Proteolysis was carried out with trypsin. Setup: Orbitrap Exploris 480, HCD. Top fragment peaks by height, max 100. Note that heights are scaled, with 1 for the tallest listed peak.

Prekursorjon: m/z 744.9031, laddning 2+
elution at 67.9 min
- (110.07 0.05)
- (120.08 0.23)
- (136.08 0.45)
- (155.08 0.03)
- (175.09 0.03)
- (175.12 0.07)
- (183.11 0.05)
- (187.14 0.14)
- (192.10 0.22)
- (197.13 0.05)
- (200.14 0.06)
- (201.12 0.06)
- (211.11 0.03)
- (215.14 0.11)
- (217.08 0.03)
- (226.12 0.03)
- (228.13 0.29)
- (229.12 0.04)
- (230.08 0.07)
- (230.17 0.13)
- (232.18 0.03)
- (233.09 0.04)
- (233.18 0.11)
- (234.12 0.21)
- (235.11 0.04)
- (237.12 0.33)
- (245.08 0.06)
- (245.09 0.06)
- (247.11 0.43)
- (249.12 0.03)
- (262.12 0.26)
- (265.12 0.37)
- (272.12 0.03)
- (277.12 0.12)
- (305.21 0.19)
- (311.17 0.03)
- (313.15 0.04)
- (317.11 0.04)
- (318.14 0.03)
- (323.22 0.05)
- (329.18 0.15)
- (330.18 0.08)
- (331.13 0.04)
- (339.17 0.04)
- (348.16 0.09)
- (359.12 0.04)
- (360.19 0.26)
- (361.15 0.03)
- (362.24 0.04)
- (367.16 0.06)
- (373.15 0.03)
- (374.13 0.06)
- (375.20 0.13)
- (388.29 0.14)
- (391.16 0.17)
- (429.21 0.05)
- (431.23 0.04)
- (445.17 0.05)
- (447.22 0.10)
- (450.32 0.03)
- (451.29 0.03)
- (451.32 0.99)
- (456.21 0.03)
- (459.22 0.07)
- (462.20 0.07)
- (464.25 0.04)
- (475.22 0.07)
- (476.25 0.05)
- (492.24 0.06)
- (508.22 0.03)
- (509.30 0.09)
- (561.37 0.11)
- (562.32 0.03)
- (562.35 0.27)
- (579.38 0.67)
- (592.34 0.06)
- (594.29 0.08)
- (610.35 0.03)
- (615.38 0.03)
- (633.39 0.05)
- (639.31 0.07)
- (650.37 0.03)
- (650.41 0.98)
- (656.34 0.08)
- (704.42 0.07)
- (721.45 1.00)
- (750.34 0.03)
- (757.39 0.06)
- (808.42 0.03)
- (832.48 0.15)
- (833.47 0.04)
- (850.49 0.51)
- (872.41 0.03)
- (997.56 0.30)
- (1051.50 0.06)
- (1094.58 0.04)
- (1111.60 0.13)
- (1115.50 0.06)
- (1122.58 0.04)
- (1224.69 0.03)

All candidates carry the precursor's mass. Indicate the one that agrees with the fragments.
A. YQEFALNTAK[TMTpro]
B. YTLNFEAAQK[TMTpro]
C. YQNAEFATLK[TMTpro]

Option B. Matched b and y ions per candidate: 1 for A, 11 for B and 1 for C.

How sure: secure
Interpreted peaks: 721.45 = y4, 451.32 = y1, 650.41 = y3, 579.38 = y2, 850.49 = y5, 136.08 = imm(Y), 247.11 = b2-H2O, 265.12 = b2, 237.12 = a2, 997.56 = y6, 228.13 = internal-LN, 562.35 = y2-NH3, 262.12 = internal-NF, 360.19 = b3-H2O, 120.08 = imm(F), 234.12 = internal-NF-CO, 305.21 = cleaved tag, 391.16 = internal-NFE, 832.48 = y5-H2O, 329.18 = internal-TLN, 187.14 = internal-TL-CO, 1111.60 = y7, 375.20 = internal-LNF, 277.12 = internal-FE, 215.14 = internal-TL, 561.37 = y2-H2O, 348.16 = internal-FEA, 462.20 = internal-NFEA, 704.42 = y4-NH3, 639.31 = b5, 475.22 = b4-NH3, 492.24 = b4, 200.14 = internal-LN-CO, 476.25 = internal-TLNF, 633.39 = y3-NH3, 197.13 = internal-TL-H2O, 833.47 = y5-NH3, 1094.58 = y7-NH3, 464.25 = a4, 249.12 = internal-FE-CO, 311.17 = internal-TLN-H2O, 750.34 = b6-H2O, 373.15 = internal-NFE-H2O, 272.12 = internal-EAA, 1224.69 = y8